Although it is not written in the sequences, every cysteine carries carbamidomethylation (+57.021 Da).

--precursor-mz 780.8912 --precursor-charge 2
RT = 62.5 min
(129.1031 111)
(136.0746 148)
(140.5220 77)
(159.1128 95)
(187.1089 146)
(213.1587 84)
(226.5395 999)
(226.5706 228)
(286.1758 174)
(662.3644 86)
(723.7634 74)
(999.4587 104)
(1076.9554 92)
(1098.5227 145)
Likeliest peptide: SVVLYTGDTM(+15.99)GFVR
How sure: uncertain, 60%
Measured neutral mass: 1559.768 Da
Ion assignments: 136.07 -> Y immonium, 159.11 -> a2+, 187.11 -> b2+, 286.18 -> b3+, 662.36 -> y6-CH4SO+, 999.46 -> y9+, 1098.52 -> y10-CH4SO+

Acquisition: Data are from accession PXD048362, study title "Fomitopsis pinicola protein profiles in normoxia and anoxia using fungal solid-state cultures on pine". This one is from Fomitopsis pinicola. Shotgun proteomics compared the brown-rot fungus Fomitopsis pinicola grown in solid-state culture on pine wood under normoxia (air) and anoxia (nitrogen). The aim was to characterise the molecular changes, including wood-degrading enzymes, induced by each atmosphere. Protein cleavage by trypsin. The spectra were recorded on Orbitrap Exploris 480.